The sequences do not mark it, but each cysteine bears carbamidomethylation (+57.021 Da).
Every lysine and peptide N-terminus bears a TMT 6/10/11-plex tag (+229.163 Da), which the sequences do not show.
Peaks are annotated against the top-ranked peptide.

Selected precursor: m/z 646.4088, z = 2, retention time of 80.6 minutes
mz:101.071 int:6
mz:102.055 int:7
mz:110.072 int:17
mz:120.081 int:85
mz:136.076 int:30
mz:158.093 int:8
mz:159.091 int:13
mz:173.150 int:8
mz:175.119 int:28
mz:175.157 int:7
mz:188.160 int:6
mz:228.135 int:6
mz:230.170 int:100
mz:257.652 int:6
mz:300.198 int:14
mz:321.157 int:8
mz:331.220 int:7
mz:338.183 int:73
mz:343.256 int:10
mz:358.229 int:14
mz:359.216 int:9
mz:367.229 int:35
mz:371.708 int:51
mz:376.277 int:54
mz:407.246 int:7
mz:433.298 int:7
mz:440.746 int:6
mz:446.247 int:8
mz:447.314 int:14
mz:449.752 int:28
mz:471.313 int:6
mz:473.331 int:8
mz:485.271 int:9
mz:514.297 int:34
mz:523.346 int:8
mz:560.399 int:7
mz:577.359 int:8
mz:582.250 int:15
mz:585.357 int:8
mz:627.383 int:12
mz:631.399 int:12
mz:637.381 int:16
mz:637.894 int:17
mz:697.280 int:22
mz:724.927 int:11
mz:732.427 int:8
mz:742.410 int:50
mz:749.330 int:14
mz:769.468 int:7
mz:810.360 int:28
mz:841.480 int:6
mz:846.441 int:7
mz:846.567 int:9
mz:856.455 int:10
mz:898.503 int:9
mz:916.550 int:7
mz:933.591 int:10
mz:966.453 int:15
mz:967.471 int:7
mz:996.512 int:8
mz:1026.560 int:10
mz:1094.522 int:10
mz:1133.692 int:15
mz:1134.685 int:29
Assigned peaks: 376.277 is y1, 447.314 is y2, 560.399 is y3, 358.229 is b1, 471.313 is b2, 585.357 is b3, 732.427 is b4, 916.550 is b6, 637.894 is precursor-NH3^2+, 101.071 is imm Q, 120.081 is imm F, 230.170 is tag ion
Possible sequences:
  QLNFLAK [0.80]
Precursor neutral mass: 1290.803 Da

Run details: Sample: Mus musculus. The sample: material: bone marrow myeloid progenitor cells (Lineage- Sca1- Kit+); genotypes mixed: control (Elp3 floxed) and Elp3-deficient (Elp3 floxed vav-iCre), 3 each. Digestion enzyme: trypsin. What were the spectra measured on? Q Exactive.